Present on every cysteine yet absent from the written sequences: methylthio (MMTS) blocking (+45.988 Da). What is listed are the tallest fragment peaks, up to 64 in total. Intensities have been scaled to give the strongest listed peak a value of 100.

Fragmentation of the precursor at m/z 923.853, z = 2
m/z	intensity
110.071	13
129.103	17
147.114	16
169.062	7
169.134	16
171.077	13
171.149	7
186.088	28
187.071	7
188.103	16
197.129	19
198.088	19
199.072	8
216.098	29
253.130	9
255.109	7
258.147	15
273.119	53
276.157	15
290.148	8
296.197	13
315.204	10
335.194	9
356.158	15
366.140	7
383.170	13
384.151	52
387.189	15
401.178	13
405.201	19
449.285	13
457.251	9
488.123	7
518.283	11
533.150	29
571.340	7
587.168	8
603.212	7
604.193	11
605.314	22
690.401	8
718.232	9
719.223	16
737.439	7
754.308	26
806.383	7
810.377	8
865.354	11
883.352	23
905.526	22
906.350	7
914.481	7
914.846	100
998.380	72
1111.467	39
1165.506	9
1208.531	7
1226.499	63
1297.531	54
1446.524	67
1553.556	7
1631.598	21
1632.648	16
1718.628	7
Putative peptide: QSGQCADIDECSLEEK, probability 99%
Chemical formula: C70H115N19O31S4
Matched intensity: 76%
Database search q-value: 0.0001
Source protein: Protein disulfide isomerase Creld2 (Creld2, Q4G063)
Residues: 281-296
Precursor neutral mass: 1845.691 Da
Order not fixed by the main ion series: none
Ion assignments: 914.846 [p-H2O++]; 998.380 [y8]; 1446.524 [y12]; 1226.499 [y10]; 1297.531 [y11]; 273.119 [b3]; 384.151 [b4-NH3]; 1111.467 [y9]; 216.098 [b2]; 533.150 [b5-NH3]; 186.088 [int(GQ)]; 754.308 [y6]; 883.352 [y7]; 605.314 [y5]; 1631.598 [y14]; 198.088 [b2-H2O]; 405.201 [y3]; 129.103 [y1-H2O]; 147.114 [y1]; 188.103 [a2]; 719.223 [b7-NH3]; 258.147 [y2-H2O]; 387.189 [y3-H2O]; 276.157 [y2]; 383.170 [b4-H2O]; 401.178 [b4]; 865.354 [y7-H2O]; 604.193 [b6-NH3]; 518.283 [y4]; 718.232 [b7-H2O]; 199.072 [b2-NH3]; 187.071 [int(AD)]; 1553.556 [b14-H2O]; 1718.628 [y15]; 255.109 [b3-H2O]

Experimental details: Species sampled: Rattus norvegicus. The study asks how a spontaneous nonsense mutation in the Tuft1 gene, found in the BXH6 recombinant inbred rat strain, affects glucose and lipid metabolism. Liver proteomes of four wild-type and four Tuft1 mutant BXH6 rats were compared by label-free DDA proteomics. Experimental condition: strain: BXH6 recombinant inbred; material: liver; genotype: Tuft1 nonsense mutant. The protease used was trypsin. Fragmentation by HCD; spectra measured on Orbitrap Exploris 480.